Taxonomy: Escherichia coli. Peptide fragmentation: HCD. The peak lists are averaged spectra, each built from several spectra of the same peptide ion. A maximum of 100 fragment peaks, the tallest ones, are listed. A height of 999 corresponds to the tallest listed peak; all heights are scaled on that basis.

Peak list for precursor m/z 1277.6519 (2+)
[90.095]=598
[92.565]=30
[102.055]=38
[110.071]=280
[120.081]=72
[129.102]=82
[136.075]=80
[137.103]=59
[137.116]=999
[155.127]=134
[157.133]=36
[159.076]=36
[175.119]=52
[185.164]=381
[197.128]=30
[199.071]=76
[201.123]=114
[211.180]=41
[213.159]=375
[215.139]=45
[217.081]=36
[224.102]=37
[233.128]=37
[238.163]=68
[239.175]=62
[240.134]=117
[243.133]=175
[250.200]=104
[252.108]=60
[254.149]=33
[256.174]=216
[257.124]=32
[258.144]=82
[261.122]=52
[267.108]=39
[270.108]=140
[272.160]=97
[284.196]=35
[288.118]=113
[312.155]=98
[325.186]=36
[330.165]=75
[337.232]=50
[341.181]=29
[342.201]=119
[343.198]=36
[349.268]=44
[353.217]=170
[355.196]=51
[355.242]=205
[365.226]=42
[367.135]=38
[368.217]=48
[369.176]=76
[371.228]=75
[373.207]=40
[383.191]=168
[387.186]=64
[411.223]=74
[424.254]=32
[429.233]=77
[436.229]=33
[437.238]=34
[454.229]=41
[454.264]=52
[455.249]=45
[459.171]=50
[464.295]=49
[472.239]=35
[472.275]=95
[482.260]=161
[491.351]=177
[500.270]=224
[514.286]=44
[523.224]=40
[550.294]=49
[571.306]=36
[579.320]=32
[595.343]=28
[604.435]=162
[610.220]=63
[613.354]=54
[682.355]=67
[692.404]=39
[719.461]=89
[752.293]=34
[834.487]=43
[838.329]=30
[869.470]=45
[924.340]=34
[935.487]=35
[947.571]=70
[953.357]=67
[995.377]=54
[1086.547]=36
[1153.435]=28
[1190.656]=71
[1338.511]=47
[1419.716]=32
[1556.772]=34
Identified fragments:
155.127 y1 +K[+8.0142]
256.174 y2 +T
355.242 y3 +V
491.351 y4 +K[+8.0142]
604.435 y5 +L
719.461 y6 +D
834.487 y7 +D
947.571 y8 +I
1190.656 y11 +GAD
1419.716 y13 +ND
1556.772 y14 +H
213.159 b2 +VL
342.201 b3 +E
429.233 b4 +S
500.270 b5 +A
613.354 b6 +I
869.470 b9 +ANA
137.116 y1-H2O
238.163 y2-H2O
337.232 y3-H2O
411.223 b4-H2O
482.260 b5-H2O
595.343 b6-H2O
185.164 a2
472.275 a5
254.149 internal SAI-H2O
257.124 internal ANA
270.108 internal ESA-H2O
272.160 internal SAI
288.118 internal ESA
312.155 internal LES-H2O
330.165 internal LES
343.198 internal SAIA
349.268 internal LK[+8.0142]V
365.226 internal DLK[+8.0142]
367.135 internal HND
459.171 internal DIDD
464.295 internal DLK[+8.0142]V
102.055 Imm-E
110.071 Imm-H
Peptide: VLESAIANAEHNDGADIDDLK[+8.0142]VTK[+8.0142] [very high, 99%]
Modified residues: a heavy SILAC label on K21 and a heavy SILAC label on K24
Formula: C95[13C]12H176N26[15N]4O41
Theoretical neutral mass: 2553.2893 Da
Explained intensity: 57%
Backbone bonds with an ion: 17 of 23
Residues whose order the peaks leave open: V1-L2, A7-A9, N12-D13, G14-D16